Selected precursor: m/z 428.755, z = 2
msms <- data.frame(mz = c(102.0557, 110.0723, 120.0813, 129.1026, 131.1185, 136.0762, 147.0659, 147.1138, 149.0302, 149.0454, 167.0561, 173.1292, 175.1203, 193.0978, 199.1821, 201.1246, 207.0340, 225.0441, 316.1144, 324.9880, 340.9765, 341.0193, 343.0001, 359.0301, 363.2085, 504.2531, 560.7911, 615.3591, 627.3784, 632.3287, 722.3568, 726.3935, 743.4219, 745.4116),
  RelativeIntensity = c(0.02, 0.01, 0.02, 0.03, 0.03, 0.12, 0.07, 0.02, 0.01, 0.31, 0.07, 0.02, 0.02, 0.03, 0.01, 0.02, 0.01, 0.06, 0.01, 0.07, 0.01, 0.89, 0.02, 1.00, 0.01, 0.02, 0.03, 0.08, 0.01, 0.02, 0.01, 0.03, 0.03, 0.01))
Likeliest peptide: LQNVNLR, probability 90%
PTMs: none
Calculated monoisotopic mass: 855.4926 Da
Bonds covered: 3 of 6
Protein: Protein MNE1 (MNE1, P24720)
Labelled peaks:
y1: 175.1203
y5: 615.3591
y6-NH3: 726.3935
y6: 743.4219

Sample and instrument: The sample was taken from Saccharomyces cerevisiae. Sample conditions: material: mitochondria; genotype: fmp40 deletion; method: Orbitrap Exploris 480, DDA positive mode. Peptides were produced with trypsin as the protease. Dissociation method: HCD.